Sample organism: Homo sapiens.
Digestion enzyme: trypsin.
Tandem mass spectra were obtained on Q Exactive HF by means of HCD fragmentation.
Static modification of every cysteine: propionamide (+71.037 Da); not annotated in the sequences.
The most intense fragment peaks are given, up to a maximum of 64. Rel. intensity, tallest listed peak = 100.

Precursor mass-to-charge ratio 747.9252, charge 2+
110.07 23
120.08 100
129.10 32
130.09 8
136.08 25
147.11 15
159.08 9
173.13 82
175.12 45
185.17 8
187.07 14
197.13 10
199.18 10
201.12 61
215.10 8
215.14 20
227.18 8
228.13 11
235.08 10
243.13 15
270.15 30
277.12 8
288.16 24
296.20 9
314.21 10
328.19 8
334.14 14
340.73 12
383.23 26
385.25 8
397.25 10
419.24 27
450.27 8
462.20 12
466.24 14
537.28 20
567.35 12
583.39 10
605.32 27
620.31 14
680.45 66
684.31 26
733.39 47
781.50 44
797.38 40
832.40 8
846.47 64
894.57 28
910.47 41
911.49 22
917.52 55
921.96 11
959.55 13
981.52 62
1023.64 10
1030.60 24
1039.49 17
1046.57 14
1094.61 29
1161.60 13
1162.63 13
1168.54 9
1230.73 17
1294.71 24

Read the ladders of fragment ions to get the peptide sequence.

The precursor m/z of 747.9252 at charge 2+ translates to a neutral mass of 1493.836 Da.

The y series goes from the C-terminus, and its starting value is water plus a proton (19.018):
y1 175.12: +156.10 = R
y3 466.24: +291.12 = possibly Q + Y
y4 537.28: +71.04 = A
y5 684.31: +147.03 = M(+15.99)
y6 797.38: +113.07 = L/I
y7 910.47: +113.09 = L/I
y8 981.52: +71.05 = A
y9 1094.61: +113.09 = L/I
y11 1294.71: +200.10 = possibly L/I + S, or T + V
Intact peptide (MH+) less the final y ion: 200.13 = possibly L/I + S, or T + V

b ladder, starting at 1.007 for a proton, read from the N-terminus:
b2 201.12: +200.11 = possibly L/I + S, or T + V
b3 288.16: +87.04 = S

Between the cleavages of b 288.16 and y 1094.61, by the precursor mass: 113.08 = L/I

These steps get as far as {200.11}SLLALLM(+15.99)A{291.12}R, leaving the gaps open. Mass does not tell L from I, so L stands for either.

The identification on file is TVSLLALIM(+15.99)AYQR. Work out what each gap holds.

200.11 = TV (calculated 200.116)
291.12 = YQ (calculated 291.122)
Its calculated mass is 1493.828 Da, and the precursor gives 1493.836.

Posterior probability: 99%
Identified fragments:
* 175.12 = y1
* 466.24 = y3
* 537.28 = y4
* 684.31 = y5
* 797.38 = y6
* 910.47 = y7
* 981.52 = y8
* 1094.61 = y9
* 1294.71 = y11
* 201.12 = b2
* 288.16 = b3
* 620.31 = y5-CH4SO
* 917.52 = y8-CH4SO
* 1030.60 = y9-CH4SO
* 1230.73 = y11-CH4SO
* 270.15 = b3-H2O
* 383.23 = b4-H2O
* 567.35 = b6-H2O
* 680.45 = b7-H2O
* 173.13 = a2
* 199.18 = internal LL-CO
* 227.18 = internal LL
* 296.20 = internal SLL-H2O
* 314.21 = internal SLL
* 385.25 = internal SLLA
* 136.08 = imm Y